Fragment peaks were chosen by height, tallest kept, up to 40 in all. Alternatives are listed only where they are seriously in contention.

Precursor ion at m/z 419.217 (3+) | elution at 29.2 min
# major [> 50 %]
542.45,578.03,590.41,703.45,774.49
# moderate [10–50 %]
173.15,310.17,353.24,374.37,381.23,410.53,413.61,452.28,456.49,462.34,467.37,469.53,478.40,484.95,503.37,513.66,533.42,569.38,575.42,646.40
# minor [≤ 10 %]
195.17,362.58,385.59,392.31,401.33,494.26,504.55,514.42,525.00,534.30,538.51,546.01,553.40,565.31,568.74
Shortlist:
1. TADGHALSEARK (prob. 99%)
Modified residues: none | Formula: C51H86N18O19 | Calculated mass: 1254.6317 Da | Explained intensity: 64% | Cleavages seen: 9 of 11 | Protein: Protein RUFY3 isoform X1 (RUFY3, A0ABM5GKJ1)
Peak annotations: {"b2": 173.15, "y3": 374.37, "y11³⁺": 385.59, "p-H2O³⁺": 413.61, "y8²⁺": 456.49, "y9²⁺": 484.95, "y4": 503.37, "y10-H2O²⁺": 533.42, "y10²⁺": 542.45, "b6": 553.40, "y11²⁺": 578.03, "y5": 590.41, "y6": 703.45, "y7": 774.49}

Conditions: Organism(s): Pogona vitticeps. Proteolysis: trypsin. Note that the instrument was Orbitrap Fusion Lumos. Low-resolution MS/MS; allow 0.5 m/z on fragment masses.